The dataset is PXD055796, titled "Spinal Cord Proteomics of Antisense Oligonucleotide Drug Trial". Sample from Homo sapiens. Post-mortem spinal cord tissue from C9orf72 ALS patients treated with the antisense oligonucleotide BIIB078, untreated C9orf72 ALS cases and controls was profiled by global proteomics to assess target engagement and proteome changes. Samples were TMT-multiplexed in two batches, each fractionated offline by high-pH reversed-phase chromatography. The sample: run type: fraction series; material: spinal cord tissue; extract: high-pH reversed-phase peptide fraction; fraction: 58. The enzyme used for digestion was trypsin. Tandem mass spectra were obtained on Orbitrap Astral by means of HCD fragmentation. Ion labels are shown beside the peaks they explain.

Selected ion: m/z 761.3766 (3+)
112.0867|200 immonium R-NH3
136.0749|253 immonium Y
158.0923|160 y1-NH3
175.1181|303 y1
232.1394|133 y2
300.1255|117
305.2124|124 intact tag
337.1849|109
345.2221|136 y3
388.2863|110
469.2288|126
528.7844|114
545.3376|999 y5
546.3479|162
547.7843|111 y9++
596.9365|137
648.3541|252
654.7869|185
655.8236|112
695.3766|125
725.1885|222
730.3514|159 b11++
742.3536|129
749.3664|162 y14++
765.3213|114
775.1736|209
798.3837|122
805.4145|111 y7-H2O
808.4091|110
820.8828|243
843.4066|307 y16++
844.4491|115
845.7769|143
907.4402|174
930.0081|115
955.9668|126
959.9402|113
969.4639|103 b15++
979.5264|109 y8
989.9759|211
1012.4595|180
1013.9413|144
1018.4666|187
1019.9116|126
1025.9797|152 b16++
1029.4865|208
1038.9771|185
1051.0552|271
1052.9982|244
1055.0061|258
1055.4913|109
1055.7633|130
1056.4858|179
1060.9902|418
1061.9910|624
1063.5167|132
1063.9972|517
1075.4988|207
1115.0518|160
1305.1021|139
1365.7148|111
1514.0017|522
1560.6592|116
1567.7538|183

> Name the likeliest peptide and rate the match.
[TMTpro]-YETSSTSAGDRYDSLLGR
Confidence: firm